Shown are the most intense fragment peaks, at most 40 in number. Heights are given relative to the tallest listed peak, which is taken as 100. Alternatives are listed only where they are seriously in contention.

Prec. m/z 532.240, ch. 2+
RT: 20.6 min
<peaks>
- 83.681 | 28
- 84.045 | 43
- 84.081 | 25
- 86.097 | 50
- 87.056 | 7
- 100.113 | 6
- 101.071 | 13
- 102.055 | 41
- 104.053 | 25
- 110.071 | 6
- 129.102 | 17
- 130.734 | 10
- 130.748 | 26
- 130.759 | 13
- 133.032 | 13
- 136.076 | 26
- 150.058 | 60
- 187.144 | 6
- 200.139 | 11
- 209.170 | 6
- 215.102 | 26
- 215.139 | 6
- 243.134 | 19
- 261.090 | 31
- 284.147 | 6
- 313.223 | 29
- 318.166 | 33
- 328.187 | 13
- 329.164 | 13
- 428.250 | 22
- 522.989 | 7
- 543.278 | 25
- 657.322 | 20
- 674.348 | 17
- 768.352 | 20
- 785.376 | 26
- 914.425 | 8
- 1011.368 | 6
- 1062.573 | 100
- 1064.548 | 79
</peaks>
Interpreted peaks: 150.058 [y1 +M] | 200.139 [b2 +KA] | 313.223 [b3 +I] | 428.250 [b4 +D] | 543.278 [b5 +D] | 657.322 [b6 +N] | 329.164 [b6^2] | 785.376 [b7 +Q] | 914.425 [b8 +E] | 261.090 [y2-18] | 768.352 [b7-17] | 84.045 [imm. E-18] | 84.081 [imm. K-17] | 86.097 [imm. L/I] | 87.056 [imm. N] | 101.071 [imm. Q] | 102.055 [imm. E] | 104.053 [imm. M]
Potential peptides:
- KAIDDNQEM	99%
Modified residues: none; Chemical formula: C42H70N12O18S; Intensity explained: 50%; Bond coverage: 7 of 8; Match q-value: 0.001; From protein: THO complex subunit 2 (THOC2, Q8NI27); Precursor neutral mass: 1062.465 Da; Order not fixed by the main ion series: K1-A2

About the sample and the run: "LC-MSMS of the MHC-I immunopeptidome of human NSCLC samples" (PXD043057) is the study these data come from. Organism of origin: Homo sapiens. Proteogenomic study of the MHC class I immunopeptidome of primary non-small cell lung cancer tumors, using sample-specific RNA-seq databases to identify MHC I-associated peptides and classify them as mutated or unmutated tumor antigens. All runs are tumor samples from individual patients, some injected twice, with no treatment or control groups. Conditions of this sample: material: lung tumor tissue; clinical group: non-small cell lung carcinoma; extract: MHC class I immunoprecipitation (W6/32), eluted peptides. Note that the peptides were measured with no protease digestion. Data acquired on orbitrap.